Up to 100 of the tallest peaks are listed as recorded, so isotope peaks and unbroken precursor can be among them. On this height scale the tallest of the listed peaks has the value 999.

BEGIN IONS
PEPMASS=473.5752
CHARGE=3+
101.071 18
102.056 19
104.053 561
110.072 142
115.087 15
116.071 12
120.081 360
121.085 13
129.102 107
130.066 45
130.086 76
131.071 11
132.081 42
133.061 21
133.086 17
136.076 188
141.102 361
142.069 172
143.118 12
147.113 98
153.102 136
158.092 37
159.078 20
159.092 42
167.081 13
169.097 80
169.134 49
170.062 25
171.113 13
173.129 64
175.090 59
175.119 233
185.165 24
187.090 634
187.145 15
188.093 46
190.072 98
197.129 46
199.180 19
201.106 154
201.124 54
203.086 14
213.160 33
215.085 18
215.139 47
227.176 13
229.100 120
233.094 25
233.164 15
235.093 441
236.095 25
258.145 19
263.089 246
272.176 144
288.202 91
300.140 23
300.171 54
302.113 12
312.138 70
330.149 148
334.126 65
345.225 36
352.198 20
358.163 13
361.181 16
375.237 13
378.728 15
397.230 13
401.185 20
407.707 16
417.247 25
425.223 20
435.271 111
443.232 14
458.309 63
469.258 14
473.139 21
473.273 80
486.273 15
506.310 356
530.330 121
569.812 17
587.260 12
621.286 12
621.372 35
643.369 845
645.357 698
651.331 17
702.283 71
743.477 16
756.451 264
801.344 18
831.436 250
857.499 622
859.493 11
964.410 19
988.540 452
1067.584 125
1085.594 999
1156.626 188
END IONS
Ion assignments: 175.119 y1 | 435.271 y3 | 506.310 y4 | 643.369 y5 | 756.451 y6 | 378.728 y6++ | 857.499 y7 | 988.540 y8 | 1085.594 y9 | 1156.626 y10 | 263.089 b2 | 334.126 b3 | 158.092 y1-NH3 | 1067.584 y9-H2O | 569.812 y10-H2O++ | 235.093 a2 | 141.102 internal AP-CO | 169.097 internal AP | 175.090 internal MA-CO | 187.145 internal TL-CO | 197.129 internal TL-H2O | 201.106 internal PM-CO | 203.086 internal MA | 215.085 internal MT-H2O | 215.139 internal TL | 229.100 internal PM | 233.094 internal MT | 300.140 internal MAP | 312.138 internal PMT-H2O | 330.149 internal PMT | 352.198 internal TLH | 401.185 internal APMT | 443.232 internal PMTL | 469.258 internal HALF | 651.331 internal PMTLHA | 104.053 imm. M | 110.072 imm. H | 120.081 imm. F | 121.085 imm. F 13C | 236.095 a2 13C
Peptide: MMAPMTLHALFR (0.98)
Modifications: none; Formula: C63H103N17O14S3; Calculated mass: 1417.7033 Da; Mass error: +0.4 ppm; Intensity explained: 65%; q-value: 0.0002; Species: Trypanosoma brucei; Neutral mass: 1417.704 Da

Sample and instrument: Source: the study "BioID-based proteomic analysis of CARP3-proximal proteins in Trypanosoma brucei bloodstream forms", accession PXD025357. The biological source of the sample is Trypanosoma brucei. Recorded for this sample: material: cells; time: bloodstream form. Digestion was done with trypsin. Instrument = Q Exactive. Processing: isotope clusters collapsed and converted to charge 1; other peaks left as measured.